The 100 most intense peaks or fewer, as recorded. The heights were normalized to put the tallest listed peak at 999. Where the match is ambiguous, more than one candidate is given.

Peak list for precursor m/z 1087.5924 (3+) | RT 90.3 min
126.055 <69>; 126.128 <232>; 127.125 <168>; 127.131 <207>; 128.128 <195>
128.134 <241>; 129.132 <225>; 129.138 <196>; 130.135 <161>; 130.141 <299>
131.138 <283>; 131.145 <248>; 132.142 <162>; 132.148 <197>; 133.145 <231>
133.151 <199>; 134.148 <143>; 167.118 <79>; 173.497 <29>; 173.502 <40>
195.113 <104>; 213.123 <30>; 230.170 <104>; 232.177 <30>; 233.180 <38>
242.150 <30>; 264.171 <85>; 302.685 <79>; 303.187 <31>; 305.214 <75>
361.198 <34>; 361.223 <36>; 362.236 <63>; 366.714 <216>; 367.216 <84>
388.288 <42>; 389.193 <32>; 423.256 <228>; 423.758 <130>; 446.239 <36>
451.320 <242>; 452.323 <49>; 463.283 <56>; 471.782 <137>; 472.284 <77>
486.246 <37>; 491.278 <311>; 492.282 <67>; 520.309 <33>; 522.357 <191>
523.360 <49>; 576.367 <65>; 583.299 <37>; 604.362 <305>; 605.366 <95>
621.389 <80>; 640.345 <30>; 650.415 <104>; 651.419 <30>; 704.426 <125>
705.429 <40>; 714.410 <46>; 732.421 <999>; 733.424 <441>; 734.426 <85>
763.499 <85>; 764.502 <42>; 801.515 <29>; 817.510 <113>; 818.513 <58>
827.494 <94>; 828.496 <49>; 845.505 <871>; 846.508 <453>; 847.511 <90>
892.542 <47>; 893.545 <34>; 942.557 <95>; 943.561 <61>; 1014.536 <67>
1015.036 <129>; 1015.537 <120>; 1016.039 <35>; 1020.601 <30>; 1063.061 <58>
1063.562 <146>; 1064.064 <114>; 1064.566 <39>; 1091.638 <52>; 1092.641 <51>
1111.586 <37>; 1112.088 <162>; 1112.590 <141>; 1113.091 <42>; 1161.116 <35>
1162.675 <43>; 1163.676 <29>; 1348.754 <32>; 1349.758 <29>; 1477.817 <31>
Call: [TMTpro]-GELQLPPPPPPGHYGAWAAQELQAK[TMTpro], probability 0.99
Elemental formula: C139[13C]14H232N34[15N]4O40; Calculated mass: 3259.7639 Da; Error: -2.6 ppm; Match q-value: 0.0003; Protein: Splicing factor 3b, subunit 2 (Predicted), isoform CRA_a (Sf3b2, A6HZ38); Species: Rattus norvegicus; Precursor neutral mass: 3259.755 Da
Fragment assignments: reporter 126.128 | reporter 127.125 | reporter 127.131 | reporter 128.128 | reporter 128.134 | reporter 129.132 | reporter 129.138 | reporter 130.135 | reporter 130.141 | reporter 131.138 | reporter 131.145 | reporter 132.142 | reporter 132.148 | reporter 133.145 | reporter 133.151 | reporter 134.148 | int PP-CO 167.118 | int PP 195.113 | int LQ 242.150 | tag ion 305.214 | b1 362.236 | int PPGH 389.193 | int PPPPG 446.239 | y1 451.320 | y1 M+1 452.323 | a2 463.283 | int PPPGH 486.246 | b2 491.278 | b2 M+1 492.282 | y2 522.357 | y2 M+1 523.360 | a3 576.367 | int PPPPGH 583.299 | b3 604.362 | b3 M+1 605.366 | y3 650.415 | y3 M+1 651.419 | a4 704.426 | a4 M+1 705.429 | b4-H2O 714.410 | b4 732.421 | b4 M+1 733.424 | b4 M+2 734.426 | y4 763.499 | y4 M+1 764.502 | a5 817.510 | a5 M+1 818.513 | b5-H2O 827.494 | b5-H2O M+1 828.496 | b5 845.505 | b5 M+1 846.508 | b5 M+2 847.511 | y5 892.542 | y5 M+1 893.545 | b6 942.557 | b6 M+1 943.561 | y16++ 1014.536 | y16++ M+1 1015.036 | y16++ M+2 1015.537 | y16++ M+3 1016.039 | y6 1020.601 | y17++ 1063.061 | y7 1091.638 | y7 M+1 1092.641 | y18++ 1111.586 | b19-H2O++ 1112.088 | b19-H2O++ M+1 1112.590 | b19-H2O++ M+2 1113.091 | y8 1162.675 | y8 M+1 1163.676 | y9 1348.754 | y9 M+1 1349.758

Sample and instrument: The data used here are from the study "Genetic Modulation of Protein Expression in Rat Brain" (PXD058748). Organism of origin: Rattus norvegicus. Sample details: material: whole brain. The digesting enzyme was trypsin. For these measurements the instrument was Orbitrap Fusion and fragmentation was done by HCD.